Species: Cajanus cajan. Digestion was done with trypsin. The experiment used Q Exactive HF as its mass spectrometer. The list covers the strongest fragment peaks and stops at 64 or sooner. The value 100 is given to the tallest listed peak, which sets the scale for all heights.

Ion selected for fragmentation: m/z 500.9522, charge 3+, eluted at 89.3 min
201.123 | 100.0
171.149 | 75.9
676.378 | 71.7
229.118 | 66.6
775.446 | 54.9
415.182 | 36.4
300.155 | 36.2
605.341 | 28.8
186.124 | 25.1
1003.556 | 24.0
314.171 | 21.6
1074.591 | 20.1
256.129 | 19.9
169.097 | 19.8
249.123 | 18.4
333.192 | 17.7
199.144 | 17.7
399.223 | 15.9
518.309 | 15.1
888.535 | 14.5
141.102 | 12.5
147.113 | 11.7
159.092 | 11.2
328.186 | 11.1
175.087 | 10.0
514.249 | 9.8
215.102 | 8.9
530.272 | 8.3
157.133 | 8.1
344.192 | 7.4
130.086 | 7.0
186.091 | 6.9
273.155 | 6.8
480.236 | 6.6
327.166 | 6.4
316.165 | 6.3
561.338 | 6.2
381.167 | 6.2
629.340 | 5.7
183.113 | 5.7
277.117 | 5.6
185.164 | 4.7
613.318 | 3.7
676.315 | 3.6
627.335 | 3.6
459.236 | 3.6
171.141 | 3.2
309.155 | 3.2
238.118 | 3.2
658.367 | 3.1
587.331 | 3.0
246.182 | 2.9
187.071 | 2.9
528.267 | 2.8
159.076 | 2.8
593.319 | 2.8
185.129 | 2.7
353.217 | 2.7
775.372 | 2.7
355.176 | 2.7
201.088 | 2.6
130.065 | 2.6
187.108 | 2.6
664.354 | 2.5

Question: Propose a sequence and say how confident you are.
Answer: VVDLADIVASK[Carbamidomethyl]WK
Probability: 0.90
Other possibilities: none in contention

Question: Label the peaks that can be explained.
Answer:
130.086: y1-NH3+
147.113: y1+
157.133: int LA-CO
159.076: int AS
159.092: immonium W
171.149: a2+
185.129: int LA
187.071: int AD
187.108: int VD-CO
199.144: b2+
201.123: int DL-CO
215.102: int VD
229.118: int DL
273.155: int SK[Carbamidomethyl]
300.155: int DLA
314.171: b3+
316.165: y2-NH3+
328.186: int VDL
333.192: y2+
344.192: int ASK[Carbamidomethyl]
399.223: int VDLA
415.182: int DLAD
459.236: int SK[Carbamidomethyl]W
518.309: y3+
530.272: int ASK[Carbamidomethyl]W
587.331: y4-H2O+
605.341: y4+
613.318: b6+
658.367: y5-H2O+
676.378: y5+
775.446: y6+
888.535: y7+
1003.556: y8+
1074.591: y9+

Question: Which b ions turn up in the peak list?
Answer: b2, b3 and b6.

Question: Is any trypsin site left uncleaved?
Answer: No.